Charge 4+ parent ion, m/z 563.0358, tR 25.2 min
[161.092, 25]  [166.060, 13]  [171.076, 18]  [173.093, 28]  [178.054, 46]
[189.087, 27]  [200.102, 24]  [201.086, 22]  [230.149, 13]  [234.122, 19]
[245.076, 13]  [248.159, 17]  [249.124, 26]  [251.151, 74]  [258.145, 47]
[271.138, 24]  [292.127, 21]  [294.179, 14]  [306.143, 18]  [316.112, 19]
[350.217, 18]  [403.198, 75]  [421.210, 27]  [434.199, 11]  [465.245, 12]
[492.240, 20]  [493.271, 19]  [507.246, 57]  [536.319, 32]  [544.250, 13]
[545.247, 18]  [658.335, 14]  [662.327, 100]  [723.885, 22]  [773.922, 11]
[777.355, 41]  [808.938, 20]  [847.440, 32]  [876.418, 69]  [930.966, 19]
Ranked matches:
1. STAEDEAVTKIEQNTKDEIK [90%]
Molecular formula: C93H157N25O39
Mass error: +3.1 ppm
Share of listed intensity explained: 14%
Backbone bonds with an ion: 5 of 19
Observed mass: 2248.114 Da
Assigned peaks: y_7 at 847.440, b_2 at 189.087, a_2 at 161.092, y_12^2 at 723.885, y_14^2 at 808.938, y_16^2 at 930.966, b_2-H2O at 171.076

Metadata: Conditions of this sample: organism: Plasmodium falciparum; strain: NF54; extract: streptavidin pull-down of biotinylated proteins; method: nanoLC-MS/MS Orbitrap Exploris 480 DDA positive mode. The protease used was trypsin. Fragmentation mode: HCD.